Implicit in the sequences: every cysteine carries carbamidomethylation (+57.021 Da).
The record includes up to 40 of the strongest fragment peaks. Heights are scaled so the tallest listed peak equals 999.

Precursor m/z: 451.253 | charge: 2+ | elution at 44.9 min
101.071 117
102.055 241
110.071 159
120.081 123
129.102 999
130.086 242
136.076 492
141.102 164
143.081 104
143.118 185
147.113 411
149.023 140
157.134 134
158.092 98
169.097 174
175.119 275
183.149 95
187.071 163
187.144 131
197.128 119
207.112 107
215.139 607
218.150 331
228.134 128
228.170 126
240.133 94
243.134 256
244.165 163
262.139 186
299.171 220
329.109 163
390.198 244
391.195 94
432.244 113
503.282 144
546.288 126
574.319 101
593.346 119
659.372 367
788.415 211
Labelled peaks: 147.113 (y1 +K) | 262.139 (y2 +D) | 432.244 (y4 +AV) | 546.288 (y5 +N) | 659.372 (y6 +L) | 788.415 (y7 +E) | 243.134 (b2 +LE) | 129.102 (y1-18) | 130.086 (y1-17) | 215.139 (a2) | 299.171 (int(LNA)) | 102.055 (immonium E)
Candidate peptides:
#1 LELNAVDK | confident
Elemental formula: C39H68N10O14
Monoisotopic mass: 900.4916 Da
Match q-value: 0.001
Precursor neutral mass: 900.491 Da
Order taken from the database: A5-V6

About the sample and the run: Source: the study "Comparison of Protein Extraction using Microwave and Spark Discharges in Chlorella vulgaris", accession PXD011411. The sample was prepared from Chlorella vulgaris. Digestion enzyme: trypsin. MS instrument: Q Exactive | fragmentation: HCD.